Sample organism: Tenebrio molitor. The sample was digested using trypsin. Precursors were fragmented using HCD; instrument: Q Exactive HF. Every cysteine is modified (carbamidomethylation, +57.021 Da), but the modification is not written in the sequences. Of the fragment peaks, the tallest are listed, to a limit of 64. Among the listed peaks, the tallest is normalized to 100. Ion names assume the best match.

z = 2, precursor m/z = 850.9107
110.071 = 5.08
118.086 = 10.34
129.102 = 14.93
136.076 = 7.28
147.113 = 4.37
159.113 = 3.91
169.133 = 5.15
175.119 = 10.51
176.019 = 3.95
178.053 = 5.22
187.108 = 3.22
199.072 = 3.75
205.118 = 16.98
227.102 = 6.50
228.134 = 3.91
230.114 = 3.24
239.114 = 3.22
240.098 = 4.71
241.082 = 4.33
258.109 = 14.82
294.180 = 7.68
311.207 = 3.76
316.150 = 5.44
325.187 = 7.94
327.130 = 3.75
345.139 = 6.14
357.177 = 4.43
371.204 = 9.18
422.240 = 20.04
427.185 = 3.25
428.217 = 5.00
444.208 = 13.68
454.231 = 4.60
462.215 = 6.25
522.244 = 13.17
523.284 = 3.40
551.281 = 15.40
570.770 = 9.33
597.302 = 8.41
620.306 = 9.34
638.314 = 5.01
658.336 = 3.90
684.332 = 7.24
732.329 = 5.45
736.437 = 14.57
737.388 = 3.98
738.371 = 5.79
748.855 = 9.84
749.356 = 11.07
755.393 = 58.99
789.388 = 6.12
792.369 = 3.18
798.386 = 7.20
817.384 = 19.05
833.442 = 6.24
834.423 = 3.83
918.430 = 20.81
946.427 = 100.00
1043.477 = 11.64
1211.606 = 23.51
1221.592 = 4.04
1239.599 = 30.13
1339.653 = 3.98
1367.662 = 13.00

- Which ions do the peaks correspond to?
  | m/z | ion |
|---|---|
| 118.09 | y1 |
| 205.12 | y2 |
| 462.22 | y4 |
| 658.34 | y6 |
| 755.39 | y7 |
| 371.20 | b3 |
| 597.30 | b5 |
| 817.38 | b7 |
| 946.43 | b8 |
| 1043.48 | b9 |
| 522.24 | b9++ |
| 570.77 | b10++ |
| 1239.60 | b11 |
| 620.31 | b11++ |
| 1367.66 | b12 |
| 684.33 | b12++ |
| 748.86 | b13++ |
| 792.37 | b14++ |
| 316.15 | y3-H2O |
| 444.21 | y4-H2O |
| 737.39 | y7-H2O |
| 738.37 | y7-NH3 |
| 1221.59 | b11-H2O |
| 187.11 | a2 |
| 789.39 | a7 |
| 918.43 | a8 |
| 1211.61 | a11 |
| 227.10 | int PE |
| 228.13 | int VQ |
| 230.11 | int QE-CO |
| 240.10 | int QE-H2O |
| 258.11 | int QE |
| 294.18 | int PPV |
| 325.19 | int PVQ |
| 327.13 | int QES-H2O |
| 345.14 | int QES |
| 357.18 | int VQE |
| 422.24 | int PPVQ |
| 454.23 | int PVQE |
| 551.28 | int PPVQE |
| 638.31 | int PPVQES |
| 136.08 | imm(Y) |
| 749.36 | b13++ iso1 |

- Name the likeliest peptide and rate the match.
  VDRPEGYEPPVQESV 0.99

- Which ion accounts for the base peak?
  m/z 946.427 represents b8, namely the first 8 residues (VDRPEGYE), charge 1+.

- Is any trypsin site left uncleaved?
  No.

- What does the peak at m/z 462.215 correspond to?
  The ion y4 accounts for m/z 462.215: the last 4 residues (QESV), charge 1+.